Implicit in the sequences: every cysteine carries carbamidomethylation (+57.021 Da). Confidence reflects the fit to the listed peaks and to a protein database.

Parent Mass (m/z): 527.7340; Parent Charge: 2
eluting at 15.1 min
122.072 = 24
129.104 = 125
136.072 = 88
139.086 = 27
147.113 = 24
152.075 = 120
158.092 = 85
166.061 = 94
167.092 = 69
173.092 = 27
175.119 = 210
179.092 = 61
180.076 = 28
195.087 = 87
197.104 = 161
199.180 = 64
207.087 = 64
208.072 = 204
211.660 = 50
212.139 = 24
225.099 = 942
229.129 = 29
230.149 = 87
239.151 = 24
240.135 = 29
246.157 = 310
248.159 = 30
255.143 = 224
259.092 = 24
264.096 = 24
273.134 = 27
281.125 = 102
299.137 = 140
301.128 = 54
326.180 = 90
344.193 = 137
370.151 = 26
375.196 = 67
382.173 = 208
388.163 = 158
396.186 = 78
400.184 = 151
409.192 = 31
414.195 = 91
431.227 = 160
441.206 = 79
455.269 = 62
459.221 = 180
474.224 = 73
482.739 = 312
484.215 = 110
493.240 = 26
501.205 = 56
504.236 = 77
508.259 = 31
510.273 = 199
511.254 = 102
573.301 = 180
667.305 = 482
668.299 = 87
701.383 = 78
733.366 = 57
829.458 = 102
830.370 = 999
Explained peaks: [(175.119, "y1"), (246.157, "y2"), (375.196, "y3"), (667.305, "y5"), (830.370, "y6"), (484.215, "y7++"), (225.099, "b2"), (388.163, "b3"), (158.092, "y1-NH3"), (229.129, "y2-NH3"), (207.087, "b2-H2O"), (370.151, "b3-H2O"), (197.104, "a2"), (259.092, "internal EE"), (273.134, "internal HY-CO"), (301.128, "internal HY")]
Matches:
1. SHYYEEAR	high, 99%
PTMs: none
Precursor mass error: +1.8 ppm
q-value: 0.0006
Protein match: AMP nucleosidase (BruAb2_0967, Q576T6)
Precursor neutral mass: 1053.453 Da
Termini: one end was not made by the enzyme

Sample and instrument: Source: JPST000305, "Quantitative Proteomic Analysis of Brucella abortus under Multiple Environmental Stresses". Material from Brucella abortus was analysed. Experimental condition: strain: 104-M; material: cells. Digestion: trypsin. The experiment used Q Exactive as its mass spectrometer.